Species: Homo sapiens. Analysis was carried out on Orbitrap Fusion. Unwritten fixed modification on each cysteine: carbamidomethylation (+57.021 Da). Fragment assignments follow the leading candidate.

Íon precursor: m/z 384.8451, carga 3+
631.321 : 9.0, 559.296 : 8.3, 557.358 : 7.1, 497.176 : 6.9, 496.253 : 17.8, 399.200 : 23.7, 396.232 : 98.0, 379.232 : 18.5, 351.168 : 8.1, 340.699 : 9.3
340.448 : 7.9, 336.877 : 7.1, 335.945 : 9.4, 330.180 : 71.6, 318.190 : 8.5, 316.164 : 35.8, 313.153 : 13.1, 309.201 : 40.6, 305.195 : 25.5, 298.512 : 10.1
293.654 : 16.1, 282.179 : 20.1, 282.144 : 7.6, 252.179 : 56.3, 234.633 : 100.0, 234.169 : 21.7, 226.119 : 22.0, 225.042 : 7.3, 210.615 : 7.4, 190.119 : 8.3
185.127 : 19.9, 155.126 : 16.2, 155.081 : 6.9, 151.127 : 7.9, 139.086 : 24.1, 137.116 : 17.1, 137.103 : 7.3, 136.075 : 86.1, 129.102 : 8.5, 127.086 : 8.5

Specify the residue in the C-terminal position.
Lysine, i.e. K.

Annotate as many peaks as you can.
int GP-28 at 127.086; Y immonium at 136.075; y(1)-18 at 137.116; int GP at 155.081; y(1) at 155.126; y(2)-18 at 234.169; y(2) at 252.179; y(3) at 309.201; b(2)-17 at 313.153; b(2) at 330.180; y(4) at 396.232; b(3)-98 at 399.200; b(4)-98 at 496.253; b(3) at 497.176; y(5) at 559.296

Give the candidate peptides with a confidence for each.
  YR(+10)S(ph)PYSGPK(+8): very strong

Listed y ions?
y1, y2, y3, y4 and y5.

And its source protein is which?
RNA-binding protein 39 (RBM39, Q14498), residues 95 to 103.

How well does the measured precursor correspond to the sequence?
Calc. m/z 384.8450, error +0.3 ppm.